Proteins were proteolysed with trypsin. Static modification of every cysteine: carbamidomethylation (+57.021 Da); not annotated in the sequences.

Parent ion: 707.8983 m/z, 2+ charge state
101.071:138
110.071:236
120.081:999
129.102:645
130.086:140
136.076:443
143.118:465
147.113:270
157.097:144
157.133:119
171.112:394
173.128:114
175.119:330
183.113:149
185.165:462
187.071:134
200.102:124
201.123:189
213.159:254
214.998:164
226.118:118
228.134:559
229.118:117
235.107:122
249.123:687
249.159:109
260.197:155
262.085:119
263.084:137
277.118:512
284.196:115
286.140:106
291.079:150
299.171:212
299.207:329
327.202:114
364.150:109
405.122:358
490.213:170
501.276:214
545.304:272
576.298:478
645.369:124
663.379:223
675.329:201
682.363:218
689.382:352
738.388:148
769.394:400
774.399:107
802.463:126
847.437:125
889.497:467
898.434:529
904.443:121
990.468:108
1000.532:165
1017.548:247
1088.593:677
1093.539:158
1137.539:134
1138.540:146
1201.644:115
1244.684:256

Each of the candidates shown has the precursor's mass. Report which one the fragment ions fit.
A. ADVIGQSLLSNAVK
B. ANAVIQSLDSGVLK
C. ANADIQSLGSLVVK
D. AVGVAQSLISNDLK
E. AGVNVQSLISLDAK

Answer: D
The counts of b and y ions that match are 3 for A, 2 for B, 1 for C, 12 for D and 2 for E.

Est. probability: 0.99
Annotation: Imm-Q (101.071), y1-H2O (129.102), y1-NH3 (130.086), a2 (143.118), y1 (147.113), b2 (171.112), b3 (228.134), y2 (260.197), internal VAQ (299.171), a4 (299.207), b4 (327.202), y5 (576.298), y13-H2O²⁺ (663.379), y6 (689.382), y7 (802.463), y8 (889.497), y9-NH3 (1000.532), y9 (1017.548), y10 (1088.593), y12 (1244.684)